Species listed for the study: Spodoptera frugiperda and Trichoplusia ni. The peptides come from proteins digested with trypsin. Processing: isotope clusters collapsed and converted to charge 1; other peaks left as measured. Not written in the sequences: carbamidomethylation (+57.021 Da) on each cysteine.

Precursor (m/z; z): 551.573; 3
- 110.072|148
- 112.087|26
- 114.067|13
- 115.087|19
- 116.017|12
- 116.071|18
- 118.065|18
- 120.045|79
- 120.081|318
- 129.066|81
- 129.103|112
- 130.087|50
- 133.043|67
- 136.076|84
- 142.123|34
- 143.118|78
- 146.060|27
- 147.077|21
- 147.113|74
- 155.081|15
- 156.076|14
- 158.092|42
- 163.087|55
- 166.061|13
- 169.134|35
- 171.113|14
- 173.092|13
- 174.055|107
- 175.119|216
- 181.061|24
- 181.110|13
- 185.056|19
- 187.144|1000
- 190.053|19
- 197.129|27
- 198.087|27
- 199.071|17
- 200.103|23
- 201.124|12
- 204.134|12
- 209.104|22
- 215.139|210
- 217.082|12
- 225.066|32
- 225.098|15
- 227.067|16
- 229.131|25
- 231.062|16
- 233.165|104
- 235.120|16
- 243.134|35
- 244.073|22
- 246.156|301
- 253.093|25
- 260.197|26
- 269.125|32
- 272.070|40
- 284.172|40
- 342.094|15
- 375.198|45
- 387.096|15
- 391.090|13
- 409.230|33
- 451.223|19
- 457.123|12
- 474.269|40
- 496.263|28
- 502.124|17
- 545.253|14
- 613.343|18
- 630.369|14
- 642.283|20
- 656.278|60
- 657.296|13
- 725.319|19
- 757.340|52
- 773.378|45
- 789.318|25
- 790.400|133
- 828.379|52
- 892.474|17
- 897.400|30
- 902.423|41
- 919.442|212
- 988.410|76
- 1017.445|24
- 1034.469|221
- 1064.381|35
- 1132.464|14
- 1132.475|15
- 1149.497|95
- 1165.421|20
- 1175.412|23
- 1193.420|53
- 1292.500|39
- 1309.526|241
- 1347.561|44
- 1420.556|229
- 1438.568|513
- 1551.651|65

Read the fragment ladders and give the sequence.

The precursor is at m/z 551.573, its charge is 3+, and its neutral mass is 1651.697 Da.

y ions read from the C-terminal end; the starting point is water plus a proton (19.018):
y1 175.119: +156.101 = R
y2 246.156: +71.037 = A
y3 375.198: +129.042 = E
y4 474.269: +99.071 = V
y5 630.369: +156.100 = R
y6 790.400: +160.031 = C(+57.02)
y7 919.442: +129.042 = E
y8 1034.469: +115.027 = D
y9 1149.497: +115.028 = D
y10 1309.526: +160.029 = C(+57.02)
y11 1438.568: +129.042 = E
y12 1551.651: +113.083 = L/I
From the end of the y ladder to the whole peptide (MH+): 101.05 = T

The peptide that matches is TLECDDECRVEAR, with a calculated mass of 1651.693 Da. Note that the steps do not separate L from I.

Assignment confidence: almost certain, 99%
Explained peaks: 112.087: immonium R-NH3, 133.043: immonium C(cam), 158.092: y1-NH3, 175.119: y1, 187.144: a2, 197.129: b2-H2O, 215.139: b2, 229.131: y2-NH3, 231.062: internal-DD, 243.134: internal-LE, 246.156: y2, 375.198: y3, 391.090: internal-CDD, 451.223: y7-H2O²⁺, 474.269: y4, 545.253: internal-ECRV, 613.343: y5-NH3, 630.369: y5, 773.378: y6-NH3, 790.400: y6, 902.423: y7-NH3, 919.442: y7, 1017.445: y8-NH3, 1034.469: y8, 1132.464: y9-NH3, 1149.497: y9, 1292.500: y10-NH3, 1309.526: y10, 1420.556: y11-H2O, 1438.568: y11, 1551.651: y12